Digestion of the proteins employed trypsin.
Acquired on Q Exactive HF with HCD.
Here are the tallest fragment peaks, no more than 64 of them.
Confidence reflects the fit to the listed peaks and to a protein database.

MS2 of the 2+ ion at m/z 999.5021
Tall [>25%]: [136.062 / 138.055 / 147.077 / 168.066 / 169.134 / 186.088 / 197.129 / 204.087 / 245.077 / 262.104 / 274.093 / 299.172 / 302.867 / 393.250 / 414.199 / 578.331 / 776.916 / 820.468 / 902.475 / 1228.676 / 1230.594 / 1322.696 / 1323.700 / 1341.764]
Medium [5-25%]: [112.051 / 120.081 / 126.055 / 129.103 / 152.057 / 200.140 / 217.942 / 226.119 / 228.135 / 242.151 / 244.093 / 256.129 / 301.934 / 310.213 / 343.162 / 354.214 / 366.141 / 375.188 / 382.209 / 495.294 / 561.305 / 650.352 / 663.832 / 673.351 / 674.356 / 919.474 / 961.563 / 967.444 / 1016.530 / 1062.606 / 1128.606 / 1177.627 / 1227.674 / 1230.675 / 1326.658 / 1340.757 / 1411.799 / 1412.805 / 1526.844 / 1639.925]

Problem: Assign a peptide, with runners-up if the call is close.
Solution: GQPVLT(ph)PPDQLVIANIDQ (very high)

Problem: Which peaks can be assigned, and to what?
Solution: 147.077 y1, 262.104 y2, 375.188 y3, 673.351 y6, 1322.696 y12, 186.088 b2, 382.209 b4, 495.294 b5, 244.093 y2-H2O, 245.077 y2-NH3, 578.331 b6-H3PO4, 1227.674 b12-H3PO4, 1340.757 b13-H3PO4, 1411.799 b14-H3PO4, 354.214 a4, 299.172 int(IAN), 310.213 int(PVL), 343.162 int(NID), 414.199 int(ANID), 650.352 int(PPDQLV), 1412.805 b14-H3PO4 M+1

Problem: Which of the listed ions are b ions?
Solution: b2, b4 and b5.

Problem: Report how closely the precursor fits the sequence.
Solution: Error in ppm: +1.3 (calculated m/z 999.5008).

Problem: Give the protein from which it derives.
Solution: Protein kinase C alpha type (PRKCA, P17252), residues 633 to 650.

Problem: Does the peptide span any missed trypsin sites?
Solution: None were missed.